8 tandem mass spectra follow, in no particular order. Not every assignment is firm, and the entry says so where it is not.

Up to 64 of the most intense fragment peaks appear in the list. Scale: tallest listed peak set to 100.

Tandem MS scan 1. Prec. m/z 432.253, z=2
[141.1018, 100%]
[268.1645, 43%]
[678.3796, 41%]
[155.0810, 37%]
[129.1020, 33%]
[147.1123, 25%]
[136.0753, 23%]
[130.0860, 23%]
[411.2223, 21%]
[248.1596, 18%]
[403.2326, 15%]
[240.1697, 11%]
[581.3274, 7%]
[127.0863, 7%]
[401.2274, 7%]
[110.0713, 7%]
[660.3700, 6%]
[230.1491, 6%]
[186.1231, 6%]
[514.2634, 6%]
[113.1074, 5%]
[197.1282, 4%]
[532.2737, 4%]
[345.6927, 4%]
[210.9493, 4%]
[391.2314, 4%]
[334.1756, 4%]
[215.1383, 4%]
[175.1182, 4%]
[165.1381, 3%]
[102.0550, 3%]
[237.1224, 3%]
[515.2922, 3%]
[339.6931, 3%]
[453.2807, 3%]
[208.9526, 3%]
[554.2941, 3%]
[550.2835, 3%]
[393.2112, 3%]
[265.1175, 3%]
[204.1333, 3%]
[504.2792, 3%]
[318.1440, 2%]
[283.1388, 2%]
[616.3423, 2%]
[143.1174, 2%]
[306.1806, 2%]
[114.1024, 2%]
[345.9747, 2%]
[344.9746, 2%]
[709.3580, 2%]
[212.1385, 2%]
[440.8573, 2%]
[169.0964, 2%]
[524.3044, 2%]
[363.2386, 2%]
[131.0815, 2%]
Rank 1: (cam)-KPGIYTK (prob. 85%); else K(cam)PGIYTK (prob. 5%)
Marked peaks, assuming the first: y(1)-H2O 129.1020, y(1)-NH3 130.0860, imm(Y) 136.0753, y(1) 147.1123, b(1) 186.1231, y(2)-H2O 230.1491, y(2) 248.1596, int PGI 268.1645, int GIY 334.1756, y(6)(2+) 339.6931, y(3)-H2O 393.2112, y(3) 411.2223, b(4) 453.2807, y(4) 524.3044, int PGIYT 532.2737, y(5) 581.3274, b(5) 616.3423, y(6)-H2O 660.3700, y(6) 678.3796

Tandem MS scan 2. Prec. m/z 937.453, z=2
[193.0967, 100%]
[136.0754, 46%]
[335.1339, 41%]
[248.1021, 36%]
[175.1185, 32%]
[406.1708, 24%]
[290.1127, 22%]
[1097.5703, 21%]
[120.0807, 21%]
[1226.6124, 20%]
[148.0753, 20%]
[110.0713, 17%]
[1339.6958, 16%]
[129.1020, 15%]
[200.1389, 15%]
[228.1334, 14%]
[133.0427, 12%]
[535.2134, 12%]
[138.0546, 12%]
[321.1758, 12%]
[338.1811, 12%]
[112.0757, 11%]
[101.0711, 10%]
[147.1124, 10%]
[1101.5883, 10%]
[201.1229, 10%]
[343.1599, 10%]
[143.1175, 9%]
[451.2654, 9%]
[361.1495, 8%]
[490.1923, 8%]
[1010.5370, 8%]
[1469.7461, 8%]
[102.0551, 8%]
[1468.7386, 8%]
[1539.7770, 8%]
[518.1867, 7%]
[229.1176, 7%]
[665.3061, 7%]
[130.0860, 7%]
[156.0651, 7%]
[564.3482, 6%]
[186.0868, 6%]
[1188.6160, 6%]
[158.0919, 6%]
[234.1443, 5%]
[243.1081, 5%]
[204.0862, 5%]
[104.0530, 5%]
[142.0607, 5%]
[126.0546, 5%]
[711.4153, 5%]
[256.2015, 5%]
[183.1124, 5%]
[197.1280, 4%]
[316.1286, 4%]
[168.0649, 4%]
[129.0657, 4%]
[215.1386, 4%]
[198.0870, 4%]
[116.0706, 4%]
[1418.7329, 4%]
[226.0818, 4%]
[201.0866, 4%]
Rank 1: (cam)-YNAELESGNQFLLYR (prob. 70%)
Marked peaks: imm(Q) 101.0711, imm(E) 102.0551, imm(F) 120.0807, imm(Y) 136.0754, y(1)-NH3 158.0919, y(1) 175.1185, int NA 186.0868, a(1) 193.0967, int AE 201.0866, int NQ 243.1081, b(2) 335.1339, y(2) 338.1811, b(3) 406.1708, y(3) 451.2654, b(4)-NH3 518.1867, b(4) 535.2134, y(4) 564.3482, y(5) 711.4153, y(8) 1010.5370, y(9) 1097.5703, y(10) 1226.6124, y(11) 1339.6958, y(12) 1468.7386, y(12)+i 1469.7461, y(13) 1539.7770

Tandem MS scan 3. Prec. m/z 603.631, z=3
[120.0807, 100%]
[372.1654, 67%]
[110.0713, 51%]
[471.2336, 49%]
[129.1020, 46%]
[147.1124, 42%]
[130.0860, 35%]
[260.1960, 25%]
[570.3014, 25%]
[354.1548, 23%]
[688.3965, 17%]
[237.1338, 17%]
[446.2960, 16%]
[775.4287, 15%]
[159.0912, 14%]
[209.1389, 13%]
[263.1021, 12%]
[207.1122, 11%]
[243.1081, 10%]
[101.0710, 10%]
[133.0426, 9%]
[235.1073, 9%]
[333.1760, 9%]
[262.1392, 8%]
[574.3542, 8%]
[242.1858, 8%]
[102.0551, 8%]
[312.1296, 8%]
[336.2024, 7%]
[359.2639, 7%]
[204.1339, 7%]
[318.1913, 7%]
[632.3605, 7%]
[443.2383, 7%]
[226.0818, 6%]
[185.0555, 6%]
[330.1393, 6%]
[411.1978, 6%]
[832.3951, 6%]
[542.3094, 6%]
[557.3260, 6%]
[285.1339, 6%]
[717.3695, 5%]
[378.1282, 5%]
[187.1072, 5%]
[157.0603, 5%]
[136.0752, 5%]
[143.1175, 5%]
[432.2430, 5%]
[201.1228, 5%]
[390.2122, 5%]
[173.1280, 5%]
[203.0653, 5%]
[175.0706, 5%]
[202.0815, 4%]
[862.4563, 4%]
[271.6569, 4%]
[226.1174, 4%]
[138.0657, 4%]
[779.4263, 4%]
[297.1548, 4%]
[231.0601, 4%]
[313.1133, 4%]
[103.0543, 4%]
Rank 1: SFHVVFDDSSNQSVLK (prob. 99%)
Marked peaks: imm(Q) 101.0710, imm(H) 110.0713, imm(F) 120.0807, y(1)-H2O 129.1020, y(1)-NH3 130.0860, y(1) 147.1124, int SS-H2O 157.0603, int SS 175.0706, int DS-H2O 185.0555, int SV 187.1072, int SN 202.0815, int DS 203.0653, a(2) 207.1122, int HV-CO 209.1389, int DD 231.0601, b(2) 235.1073, int HV 237.1338, y(2)-H2O 242.1858, int NQ 243.1081, y(2) 260.1960, int FD 263.1021, int FH 285.1339, int SNQ-H2O 312.1296, int SNQ 330.1393, int HVV 336.2024, b(3)-H2O 354.1548, y(3) 359.2639, b(3) 372.1654, int FDD 378.1282, a(4) 443.2383, y(4) 446.2960, b(4) 471.2336, a(5) 542.3094, y(5)-NH3 557.3260, b(5) 570.3014, y(5) 574.3542, y(6) 688.3965, b(6) 717.3695, y(7) 775.4287, b(7) 832.3951, y(8) 862.4563

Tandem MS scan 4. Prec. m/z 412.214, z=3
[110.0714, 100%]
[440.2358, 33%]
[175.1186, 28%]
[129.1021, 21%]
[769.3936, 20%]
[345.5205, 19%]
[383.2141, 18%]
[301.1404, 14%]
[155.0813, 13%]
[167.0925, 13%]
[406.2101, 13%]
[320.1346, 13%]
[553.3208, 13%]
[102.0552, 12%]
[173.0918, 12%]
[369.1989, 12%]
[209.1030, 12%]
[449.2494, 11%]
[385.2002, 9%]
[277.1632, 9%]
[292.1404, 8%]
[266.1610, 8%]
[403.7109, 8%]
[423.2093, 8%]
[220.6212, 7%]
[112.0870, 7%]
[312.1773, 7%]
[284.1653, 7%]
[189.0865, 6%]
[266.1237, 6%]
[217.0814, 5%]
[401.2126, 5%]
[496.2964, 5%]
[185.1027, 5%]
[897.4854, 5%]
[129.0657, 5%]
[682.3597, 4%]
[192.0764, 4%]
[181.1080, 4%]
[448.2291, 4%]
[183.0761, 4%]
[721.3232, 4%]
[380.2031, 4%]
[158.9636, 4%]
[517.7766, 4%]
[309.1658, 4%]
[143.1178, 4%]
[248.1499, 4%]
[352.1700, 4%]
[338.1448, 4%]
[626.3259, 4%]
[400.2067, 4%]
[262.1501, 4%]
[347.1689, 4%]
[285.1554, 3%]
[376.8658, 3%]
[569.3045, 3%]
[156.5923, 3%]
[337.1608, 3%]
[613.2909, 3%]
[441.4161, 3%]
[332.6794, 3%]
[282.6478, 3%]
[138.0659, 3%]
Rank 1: EAHKSEIAH(cam)R (prob. 75%)
Marked peaks: a(1) 102.0552, imm(H) 110.0714, imm(R-NH3) 112.0870, a(2) 173.0918, y(1) 175.1186, int AH-CO 181.1080, b(2)-H2O 183.0761, y(2)(2+) 185.1027, int SE-CO 189.0865, int AH 209.1030, int SE 217.0814, y(3)(2+) 220.6212, int AH(cam) 266.1237, int HK 266.1610, y(4)(2+) 277.1632, b(3)-H2O 320.1346, y(5)-H2O(2+) 332.6794, b(3) 338.1448, y(8)(3+) 345.5205, y(2)-NH3 352.1700, y(2) 369.1989, y(6)(2+) 385.2002, precursor-H2O(3+) 406.2101, y(3)-NH3 423.2093, y(3) 440.2358, b(4)-H2O 448.2291, y(7)(2+) 449.2494, y(8)(2+) 517.7766, y(4) 553.3208, y(5) 682.3597, y(6) 769.3936, y(7) 897.4854

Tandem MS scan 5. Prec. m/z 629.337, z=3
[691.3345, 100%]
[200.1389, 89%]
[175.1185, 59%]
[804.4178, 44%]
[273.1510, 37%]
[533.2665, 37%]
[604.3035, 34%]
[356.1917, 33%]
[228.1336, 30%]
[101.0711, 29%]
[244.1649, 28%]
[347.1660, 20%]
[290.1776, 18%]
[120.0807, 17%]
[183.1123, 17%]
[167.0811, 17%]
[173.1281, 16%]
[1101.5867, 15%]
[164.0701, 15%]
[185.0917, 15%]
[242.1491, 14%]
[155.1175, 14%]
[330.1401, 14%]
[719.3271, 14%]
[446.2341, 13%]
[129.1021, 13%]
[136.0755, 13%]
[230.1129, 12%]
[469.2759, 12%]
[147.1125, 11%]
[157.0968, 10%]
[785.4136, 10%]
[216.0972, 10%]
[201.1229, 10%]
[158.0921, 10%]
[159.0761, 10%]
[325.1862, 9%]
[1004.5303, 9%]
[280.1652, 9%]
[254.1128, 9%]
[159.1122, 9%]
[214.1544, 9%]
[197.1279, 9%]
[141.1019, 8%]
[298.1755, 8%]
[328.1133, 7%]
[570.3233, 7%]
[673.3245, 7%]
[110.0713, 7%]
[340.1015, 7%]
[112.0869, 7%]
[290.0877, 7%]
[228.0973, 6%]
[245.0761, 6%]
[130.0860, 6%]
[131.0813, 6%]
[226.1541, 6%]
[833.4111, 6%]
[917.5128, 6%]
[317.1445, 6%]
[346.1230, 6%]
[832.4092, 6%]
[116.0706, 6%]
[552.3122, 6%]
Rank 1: NIQLTQSPSLLSASVGDR (prob. 99%)
Marked peaks: imm(Q) 101.0711, imm(R-NH3) 112.0869, int VG-CO 129.1021, int SA-CO 131.0813, int VG 157.0968, y(1)-NH3 158.0921, int SA 159.0761, int SP-H2O 167.0811, int SL-CO 173.1281, y(1) 175.1185, int SL-H2O 183.1123, int SP 185.0917, a(2) 200.1389, int SL 201.1229, int IQ-CO 214.1544, int QS 216.0972, b(2) 228.1336, int TQ 230.1129, int IQ 242.1491, int PSL-H2O 280.1652, int PSL 298.1755, int TQS 317.1445, y(3)-NH3 330.1401, y(3) 347.1660, b(3) 356.1917, y(4) 446.2341, b(4) 469.2759, y(5) 533.2665, b(5)-H2O 552.3122, b(5) 570.3233, y(6) 604.3035, y(7)-H2O 673.3245, y(7) 691.3345, b(7) 785.4136, y(8) 804.4178, y(10) 1004.5303, y(11) 1101.5867

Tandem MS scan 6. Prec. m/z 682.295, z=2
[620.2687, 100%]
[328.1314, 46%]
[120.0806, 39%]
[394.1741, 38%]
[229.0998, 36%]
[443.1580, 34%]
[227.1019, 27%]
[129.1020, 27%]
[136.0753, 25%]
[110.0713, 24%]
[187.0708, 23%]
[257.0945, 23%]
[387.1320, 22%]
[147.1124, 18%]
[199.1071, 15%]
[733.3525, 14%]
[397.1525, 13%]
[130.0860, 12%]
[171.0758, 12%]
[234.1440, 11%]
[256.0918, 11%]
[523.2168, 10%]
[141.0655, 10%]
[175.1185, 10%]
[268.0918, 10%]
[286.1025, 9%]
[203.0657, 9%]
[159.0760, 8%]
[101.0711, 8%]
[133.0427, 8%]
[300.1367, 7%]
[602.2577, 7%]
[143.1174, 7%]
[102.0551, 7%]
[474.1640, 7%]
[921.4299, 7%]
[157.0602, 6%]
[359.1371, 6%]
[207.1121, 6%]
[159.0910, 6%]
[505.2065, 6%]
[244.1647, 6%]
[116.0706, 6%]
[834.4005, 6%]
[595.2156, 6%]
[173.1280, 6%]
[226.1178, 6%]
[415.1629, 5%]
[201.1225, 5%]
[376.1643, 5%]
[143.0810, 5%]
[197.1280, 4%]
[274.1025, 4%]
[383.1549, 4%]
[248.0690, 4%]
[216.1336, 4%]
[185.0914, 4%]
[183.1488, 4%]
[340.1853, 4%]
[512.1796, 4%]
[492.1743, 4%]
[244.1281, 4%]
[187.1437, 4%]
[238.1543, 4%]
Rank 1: C(pyrocam)LADSTLPEC(cam)SK (prob. 75%)
Marked peaks: imm(E) 102.0551, y(1)-H2O 129.1020, y(1)-NH3 130.0860, imm(C(cam)) 133.0427, y(1) 147.1124, int AD-CO 159.0760, int AD 187.0708, int PE-CO 199.1071, int DS 203.0657, y(2)-H2O 216.1336, int PE 227.1019, a(2) 229.0998, y(2) 234.1440, int C(cam)S 248.0690, int ADS-H2O 256.0918, b(2) 257.0945, int ADS 274.1025, a(3) 300.1367, b(3) 328.1314, int LPE 340.1853, y(3)-H2O 376.1643, int PEC(cam) 387.1320, y(3) 394.1741, a(4) 415.1629, b(4) 443.1580, int PEC(cam)S 474.1640, y(4)-H2O 505.2065, b(5)-H2O 512.1796, y(4) 523.2168, y(5)-H2O 602.2577, y(5) 620.2687, y(6) 733.3525, y(7) 834.4005, y(8) 921.4299

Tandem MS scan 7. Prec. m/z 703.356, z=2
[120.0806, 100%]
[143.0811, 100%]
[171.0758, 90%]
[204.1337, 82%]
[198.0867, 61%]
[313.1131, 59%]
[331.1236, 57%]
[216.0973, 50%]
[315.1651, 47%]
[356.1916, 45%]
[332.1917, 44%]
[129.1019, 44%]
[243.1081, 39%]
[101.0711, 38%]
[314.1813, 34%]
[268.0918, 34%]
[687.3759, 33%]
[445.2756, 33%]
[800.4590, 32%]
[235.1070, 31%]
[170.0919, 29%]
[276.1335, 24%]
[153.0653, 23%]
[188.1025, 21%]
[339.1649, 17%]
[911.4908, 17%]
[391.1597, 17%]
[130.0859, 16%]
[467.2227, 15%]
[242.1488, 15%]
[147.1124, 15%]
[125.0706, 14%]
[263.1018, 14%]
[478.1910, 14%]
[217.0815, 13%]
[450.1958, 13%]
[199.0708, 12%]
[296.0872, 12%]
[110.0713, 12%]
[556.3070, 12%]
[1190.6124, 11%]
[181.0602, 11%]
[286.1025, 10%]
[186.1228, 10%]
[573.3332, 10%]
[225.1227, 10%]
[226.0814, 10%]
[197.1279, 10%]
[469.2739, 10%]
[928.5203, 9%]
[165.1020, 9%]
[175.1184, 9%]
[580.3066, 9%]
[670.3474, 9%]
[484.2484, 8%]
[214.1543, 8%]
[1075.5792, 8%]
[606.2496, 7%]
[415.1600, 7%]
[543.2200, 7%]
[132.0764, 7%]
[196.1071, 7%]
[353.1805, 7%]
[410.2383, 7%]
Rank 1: (cam)-GTDFQLNQLQGK (prob. 75%)
Marked peaks: imm(Q) 101.0711, imm(F) 120.0806, y(1)-H2O 129.1019, y(1)-NH3 130.0859, y(1) 147.1124, y(2)-H2O 186.1228, a(2) 188.1025, b(2)-H2O 198.0867, int TD-H2O 199.0708, y(2) 204.1337, int QL-CO 214.1543, b(2) 216.0973, int TD 217.0815, int DF-CO 235.1070, int QL 242.1488, int NQ 243.1081, int DF 263.1018, int FQ 276.1335, b(3)-H2O 313.1131, y(3)-H2O 314.1813, y(3)-NH3 315.1651, b(3) 331.1236, y(3) 332.1917, int QLN 356.1916, int DFQ 391.1597, y(4) 445.2756, a(4) 450.1958, int LNQL 469.2739, b(4) 478.1910, int QLNQ 484.2484, y(5)-NH3 556.3070, y(5) 573.3332, b(5) 606.2496, y(6)-NH3 670.3474, y(6) 687.3759, y(7) 800.4590, y(8)-NH3 911.4908, y(8) 928.5203, y(9) 1075.5792, y(10) 1190.6124

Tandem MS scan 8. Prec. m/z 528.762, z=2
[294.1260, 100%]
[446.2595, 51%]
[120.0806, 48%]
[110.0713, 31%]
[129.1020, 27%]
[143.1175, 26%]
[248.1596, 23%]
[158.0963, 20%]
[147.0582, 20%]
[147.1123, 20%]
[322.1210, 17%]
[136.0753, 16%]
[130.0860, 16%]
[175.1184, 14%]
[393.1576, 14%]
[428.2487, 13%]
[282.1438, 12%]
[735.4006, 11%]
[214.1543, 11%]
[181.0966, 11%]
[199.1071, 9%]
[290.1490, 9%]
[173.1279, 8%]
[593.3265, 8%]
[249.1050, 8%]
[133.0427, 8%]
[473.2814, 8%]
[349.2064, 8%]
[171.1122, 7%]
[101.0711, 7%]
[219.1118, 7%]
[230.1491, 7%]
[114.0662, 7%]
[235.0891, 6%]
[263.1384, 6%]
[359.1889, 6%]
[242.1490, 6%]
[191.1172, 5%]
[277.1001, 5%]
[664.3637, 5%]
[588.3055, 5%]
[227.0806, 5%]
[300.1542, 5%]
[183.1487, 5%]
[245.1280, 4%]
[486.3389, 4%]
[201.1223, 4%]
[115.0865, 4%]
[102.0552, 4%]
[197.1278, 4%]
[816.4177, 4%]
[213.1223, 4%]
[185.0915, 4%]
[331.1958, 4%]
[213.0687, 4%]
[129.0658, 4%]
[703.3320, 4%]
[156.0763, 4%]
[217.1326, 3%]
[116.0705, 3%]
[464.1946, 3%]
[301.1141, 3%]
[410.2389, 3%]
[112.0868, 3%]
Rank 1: (carb)-MFAAFPTTK (prob. 90%)
Marked peaks: imm(F) 120.0806, y(1)-H2O 129.1020, y(1)-NH3 130.0860, a(1) 147.0582, y(1) 147.1123, int PT-CO 171.1122, int PT-H2O 181.0966, int FA-CO 191.1172, int PT 199.1071, int FP-CO 217.1326, int FA 219.1118, y(2)-H2O 230.1491, int FP 245.1280, y(2) 248.1596, int PTT-H2O 282.1438, int FAA 290.1490, a(2) 294.1260, int PTT 300.1542, b(2) 322.1210, y(3)-H2O 331.1958, y(3) 349.2064, b(3) 393.1576, y(4)-H2O 428.2487, y(4) 446.2595, b(4) 464.1946, y(5) 593.3265, y(6) 664.3637, y(7) 735.4006

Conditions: Material from Rattus norvegicus was analysed. Peptides were generated by digestion with trypsin.